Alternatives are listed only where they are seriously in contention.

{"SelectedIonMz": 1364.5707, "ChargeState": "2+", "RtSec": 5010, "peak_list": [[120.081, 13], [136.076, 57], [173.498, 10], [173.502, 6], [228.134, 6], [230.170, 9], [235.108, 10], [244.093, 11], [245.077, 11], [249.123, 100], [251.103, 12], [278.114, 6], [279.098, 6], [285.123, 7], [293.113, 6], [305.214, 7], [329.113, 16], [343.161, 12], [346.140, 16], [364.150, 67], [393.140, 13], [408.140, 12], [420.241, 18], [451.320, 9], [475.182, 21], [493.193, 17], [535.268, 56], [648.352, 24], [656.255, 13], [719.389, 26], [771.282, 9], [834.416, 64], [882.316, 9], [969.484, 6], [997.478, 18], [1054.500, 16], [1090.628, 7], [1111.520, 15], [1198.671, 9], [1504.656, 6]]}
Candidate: (tmtpro)-DDLADYGGYDGGYVQDYEDFM(ox) (very likely)
Modifications: a TMTpro tag on the N-terminus and oxidation on M21
Formula: C114[13C]7H163N23[15N]2O45S
Calculated mass: 2727.1131 Da
Precursor error: +5.0 ppm
Matched intensity: 82%
Backbone bonds with an ion: 8 of 20
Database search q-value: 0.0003
Taxon: Rattus norvegicus
Residues whose order the peaks leave open: Y9-M21
Annotated peaks: 120.081 imm F; 136.076 imm Y; 228.134 VQ internal; 244.093 QD internal; 245.077 ED internal; 249.123 y2-CH4SO; 251.103 DY-CO internal; 278.114 YGG internal; 279.098 DY internal; 293.113 YE internal; 305.214 cleaved tag; 343.161 VQD internal; 364.150 y3-CH4SO; 393.140 DYGG internal; 408.140 DYE internal; 420.241 b1; 493.193 y4-CH4SO; 535.268 b2; 648.352 b3; 656.255 y5-CH4SO; 719.389 b4; 771.282 y6-CH4SO; 834.416 b5; 969.484 a6; 997.478 b6; 1054.500 b7; 1111.520 b8

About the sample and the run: Derived from Rattus norvegicus. The sample: material: whole brain. Proteolysis was carried out with trypsin. Instrument used: Orbitrap Fusion. Fragmentation used: HCD.